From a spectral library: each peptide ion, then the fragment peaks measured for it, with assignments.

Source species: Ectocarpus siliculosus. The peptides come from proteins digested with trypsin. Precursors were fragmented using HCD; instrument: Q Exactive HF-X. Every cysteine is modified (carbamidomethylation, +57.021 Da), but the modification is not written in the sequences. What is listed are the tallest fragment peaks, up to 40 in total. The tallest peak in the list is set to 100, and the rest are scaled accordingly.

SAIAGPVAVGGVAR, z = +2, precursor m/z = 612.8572
86.097 [100] [Imm-L/I]
101.071 [8]
102.056 [13]
110.072 [15]
120.081 [40]
123.117 [12]
129.103 [43]
130.087 [8]
131.082 [8] [a2]
136.076 [38]
147.113 [14]
155.082 [10] [int. GP]
157.134 [9] [int. AI-CO]
159.077 [13] [b2]
159.092 [9]
169.134 [9]
175.119 [30] [y1]
185.129 [8] [int. AI]
202.108 [18]
215.038 [12]
269.125 [8]
272.160 [31] [b3]
284.187 [7]
285.186 [8]
355.070 [12]
357.068 [22]
374.252 [9]
413.253 [12] [y9^2]
459.274 [14] [y5]
558.337 [12] [y6]
563.797 [19]
585.298 [8]
586.319 [9]
629.375 [21] [y7]
650.846 [25]
697.325 [12]
789.393 [9]
825.498 [32] [y9]
882.515 [45] [y10]
953.554 [32] [y11]
Probability correct: 99%

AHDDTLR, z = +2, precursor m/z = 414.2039
72.082 [15]
84.082 [21]
86.097 [11] [Imm-L/I]
102.056 [6]
110.072 [47] [Imm-H]
129.103 [31]
130.087 [7]
131.082 [45]
136.076 [8]
136.087 [12]
147.113 [13]
158.093 [8] [y1-NH3]
159.077 [22]
160.043 [7]
166.062 [23]
175.119 [31] [y1]
181.109 [40] [a2]
192.077 [34]
201.124 [6]
209.104 [75] [b2]
225.098 [7] [int. HD-CO]
229.119 [7]
234.146 [8]
253.093 [28] [int. HD]
291.032 [11]
324.131 [11] [b3]
344.977 [10]
355.204 [6]
357.201 [8]
378.686 [100] [y6^2]
389.251 [24] [y3]
396.686 [16]
405.706 [7]
504.278 [18] [y4]
505.294 [6]
540.195 [8]
576.339 [10]
605.235 [9]
619.305 [47] [y5]
669.234 [6]
Probability correct: 99%